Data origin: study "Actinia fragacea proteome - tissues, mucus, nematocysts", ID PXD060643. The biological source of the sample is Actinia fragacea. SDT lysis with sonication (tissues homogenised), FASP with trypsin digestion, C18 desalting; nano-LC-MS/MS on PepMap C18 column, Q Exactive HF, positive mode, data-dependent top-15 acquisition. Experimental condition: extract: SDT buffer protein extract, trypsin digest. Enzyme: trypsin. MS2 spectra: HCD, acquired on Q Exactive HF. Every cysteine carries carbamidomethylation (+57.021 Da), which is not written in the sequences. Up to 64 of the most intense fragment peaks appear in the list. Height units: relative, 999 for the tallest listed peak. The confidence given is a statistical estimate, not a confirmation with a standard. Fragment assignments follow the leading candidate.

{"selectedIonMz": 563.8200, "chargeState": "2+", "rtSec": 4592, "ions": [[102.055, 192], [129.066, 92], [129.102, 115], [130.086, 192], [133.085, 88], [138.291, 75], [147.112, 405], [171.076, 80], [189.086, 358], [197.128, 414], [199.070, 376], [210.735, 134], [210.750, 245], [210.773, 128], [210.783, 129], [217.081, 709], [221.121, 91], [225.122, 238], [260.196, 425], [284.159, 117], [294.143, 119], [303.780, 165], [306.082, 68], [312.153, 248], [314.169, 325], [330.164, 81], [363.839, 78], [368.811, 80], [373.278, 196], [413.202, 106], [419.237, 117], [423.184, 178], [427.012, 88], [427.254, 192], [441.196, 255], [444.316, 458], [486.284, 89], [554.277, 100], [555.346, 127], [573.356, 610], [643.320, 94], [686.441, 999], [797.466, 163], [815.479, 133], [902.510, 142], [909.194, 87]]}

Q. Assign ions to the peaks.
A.
147.112 → y(1)
260.196 → y(2)
373.278 → y(3)
444.316 → y(4)
573.356 → y(5)
686.441 → y(6)
815.479 → y(7)
902.510 → y(8)
225.122 → b(2)
312.153 → b(3)
441.196 → b(4)
554.277 → b(5)
129.102 → y(1)-18
130.086 → y(1)-17
555.346 → y(5)-18
797.466 → y(7)-18
294.143 → b(3)-18
423.184 → b(4)-18
197.128 → a(2)
284.159 → a(3)
413.202 → a(4)
189.086 → int. SE-28
199.070 → int. SE-18
217.081 → int. SE
314.169 → int. LEA
330.164 → int. ISE
427.254 → int. LEAL
102.055 → imm(E)

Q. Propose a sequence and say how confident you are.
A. [Gln->pyro-Glu]-QISELEALLK
Confidence: 99%

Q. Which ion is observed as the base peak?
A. The ion observed at m/z 686.441 is y(6). It represents the last 6 residues (LEALLK), charge 1+.

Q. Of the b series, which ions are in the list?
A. b2, b3, b4 and b5.

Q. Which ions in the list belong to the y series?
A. y1, y2, y3, y4, y5, y6, y7 and y8.